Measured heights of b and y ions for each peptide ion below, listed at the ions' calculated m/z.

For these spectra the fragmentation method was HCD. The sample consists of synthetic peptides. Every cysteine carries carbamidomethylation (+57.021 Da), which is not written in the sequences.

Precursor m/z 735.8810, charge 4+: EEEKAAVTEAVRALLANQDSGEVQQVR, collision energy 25
175.119	38	y1
265.656	6	y4 2+
274.187	21	y2
315.190	11	y5 2+
402.246	37	y3
451.738	9	y8 2+
530.305	100	y4
573.281	11	y10 2+
595.318	7	y16 3+
629.373	81	y5
642.009	8	b18 3+
657.338	12	b12 2+
680.352	14	b19 3+
692.857	14	b13 2+
709.362	16	b20 3+
722.363	8	y13 2+
728.369	17	b21 3+
749.399	58	b14 2+
758.416	36	y6
805.941	84	b15 2+
815.437	77	y7
841.460	90	b16 2+
858.420	12	b8
898.481	59	b17 2+
902.469	66	y8
962.510	17	b18 2+
1017.496	56	y9
1020.024	29	b19 2+
1156.572	17	b22 2+
1157.568	17	b11

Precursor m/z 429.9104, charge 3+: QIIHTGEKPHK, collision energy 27
147.113	36	y1
381.224	36	y3
398.719	27	y7 2+
467.249	100	y8 2+
523.791	77	y9 2+
580.333	25	y10 2+
695.383	28	y6

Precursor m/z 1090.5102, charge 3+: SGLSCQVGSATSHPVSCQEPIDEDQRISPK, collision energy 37
147.113	9	y1
244.166	25	y2
258.145	30	b3
331.198	10	y3
345.177	17	b4
486.759	8	y8 2+
505.208	10	b5
633.266	8	b6
649.341	13	y11 2+
728.441	100	y6
732.334	7	b7
843.468	10	y7
972.511	46	y8
999.483	19	y17 2+
1068.013	10	y18 2+
1087.538	30	y9
1200.622	8	y10
1269.598	19	y23 2+
1297.675	78	y11
1426.717	12	y12
1801.839	20	y15
1997.960	27	y17

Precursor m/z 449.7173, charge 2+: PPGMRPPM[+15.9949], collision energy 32
166.053	19	y1
195.113	5	b2
263.106	5	y2
270.142	2	b5 2+
318.668	2	b6 2+
360.159	11	y3
367.194	1	b7 2+
383.175	1	b4
401.191	100	y7 2+
516.260	6	y4
539.276	3	b5
636.329	1	b6
647.300	11	y5
704.322	64	y6
801.375	82	y7

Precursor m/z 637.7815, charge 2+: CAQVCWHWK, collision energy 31
147.113	28	y1
232.075	68	b2
333.192	54	y2
360.134	95	b3
459.202	13	b4
470.251	46	y3
522.248	12	y7 2+
557.766	16	y8 2+
656.330	29	y4
816.361	100	y5
915.429	100	y6
942.371	16	b7
1043.488	64	y7
1114.525	16	y8
1128.450	3	b8

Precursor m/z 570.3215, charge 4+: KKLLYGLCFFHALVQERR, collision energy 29
129.102	100	b2 2+
166.114	13	y2 2+
175.119	36	y1
242.186	7	b4 2+
257.197	21	b2
336.861	15	y8 3+
370.281	7	b3
385.884	6	y9 3+
408.771	4	b7 2+
434.907	8	y10 3+
436.259	22	y7 2+
483.365	8	b4
488.251	32	y11 3+
488.786	6	b8 2+
504.789	58	y8 2+
525.945	9	y12 3+
531.299	6	b13 3+
544.952	15	y13 3+
562.320	11	b9 2+
564.322	10	b14 3+
578.323	57	y9 2+
599.307	58	y14 3+
635.854	6	b10 2+
637.002	13	y15 3+
651.857	74	y10 2+
674.696	10	y16 3+
703.450	10	b6
717.395	43	y17 3+
731.872	82	y11 2+
788.414	22	y12 2+
816.925	69	y13 2+
898.457	57	y14 2+
954.999	15	y15 2+